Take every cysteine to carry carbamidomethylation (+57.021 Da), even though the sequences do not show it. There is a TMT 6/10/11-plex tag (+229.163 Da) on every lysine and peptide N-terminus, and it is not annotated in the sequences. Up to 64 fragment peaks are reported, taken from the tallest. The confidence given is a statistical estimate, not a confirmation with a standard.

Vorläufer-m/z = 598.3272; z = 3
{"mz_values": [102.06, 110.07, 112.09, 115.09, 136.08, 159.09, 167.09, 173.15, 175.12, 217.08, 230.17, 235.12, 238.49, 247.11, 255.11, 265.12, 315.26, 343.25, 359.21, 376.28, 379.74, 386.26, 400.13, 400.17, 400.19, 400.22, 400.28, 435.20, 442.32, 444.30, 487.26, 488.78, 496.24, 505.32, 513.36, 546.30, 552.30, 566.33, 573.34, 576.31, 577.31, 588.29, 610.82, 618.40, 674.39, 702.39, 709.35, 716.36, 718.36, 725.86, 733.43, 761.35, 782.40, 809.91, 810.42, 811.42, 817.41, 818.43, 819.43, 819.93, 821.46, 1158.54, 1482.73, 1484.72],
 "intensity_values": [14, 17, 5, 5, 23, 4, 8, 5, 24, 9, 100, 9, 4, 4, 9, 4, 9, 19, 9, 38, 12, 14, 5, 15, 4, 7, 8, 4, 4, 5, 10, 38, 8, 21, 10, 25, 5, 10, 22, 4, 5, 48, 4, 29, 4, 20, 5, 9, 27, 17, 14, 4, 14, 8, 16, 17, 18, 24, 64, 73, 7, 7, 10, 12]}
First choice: LTEEDRSDLEK, probability 0.99
Chemical formula: C70[13C]8H131N17[15N]2O28
Precursor error: -1.2 ppm
Explained intensity: 47%
Bonds covered: 10 of 10
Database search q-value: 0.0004
Measured neutral mass: 1791.960 Da
Order taken from the database: none
What each peak is:
y1 376.28
y2 505.32
y3 618.40
y4 733.43
y6 2+ 488.78
y7 2+ 546.30
y8 2+ 610.82
y10 2+ 725.86
b1 343.25
b2 444.30
b3 573.34
b4 702.39
b5 817.41
b6 2+ 487.26
b8 2+ 588.29
b10 2+ 709.35
b8-NH3 1158.54
a1 315.26
a4 674.39
imm(E) 102.06
imm(R-NH3) 112.09
whole tag 230.17

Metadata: The sample under study is from Rattus norvegicus. Digested with trypsin. Fragmentation by HCD; spectra measured on Q Exactive.